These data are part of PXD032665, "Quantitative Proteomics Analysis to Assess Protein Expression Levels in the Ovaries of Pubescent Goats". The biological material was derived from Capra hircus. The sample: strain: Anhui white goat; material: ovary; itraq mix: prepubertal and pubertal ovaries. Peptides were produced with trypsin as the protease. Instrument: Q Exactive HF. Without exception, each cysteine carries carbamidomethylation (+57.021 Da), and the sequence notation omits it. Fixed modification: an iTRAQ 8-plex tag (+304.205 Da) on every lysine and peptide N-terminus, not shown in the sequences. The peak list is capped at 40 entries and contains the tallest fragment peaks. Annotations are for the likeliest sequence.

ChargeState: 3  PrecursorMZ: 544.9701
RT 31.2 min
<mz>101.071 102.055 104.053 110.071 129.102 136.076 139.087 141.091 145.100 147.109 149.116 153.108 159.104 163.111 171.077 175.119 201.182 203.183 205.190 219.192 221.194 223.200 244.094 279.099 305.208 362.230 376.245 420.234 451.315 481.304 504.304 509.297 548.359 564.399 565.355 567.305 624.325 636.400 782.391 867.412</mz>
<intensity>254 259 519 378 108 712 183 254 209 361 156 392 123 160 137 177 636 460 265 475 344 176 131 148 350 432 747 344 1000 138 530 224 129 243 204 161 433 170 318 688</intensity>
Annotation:
451.315 y1
564.399 y2
376.245 b1
504.304 b2
782.391 b4
101.071 immonium Q
102.055 immonium E
136.076 immonium Y
305.208 tag ion
Match: AQYDASELK 0.99
Modifications: only the fixed ones
Calculated monoisotopic mass: 1631.8980 Da
Residues whose order the peaks leave open: Y3-D4, A5-E7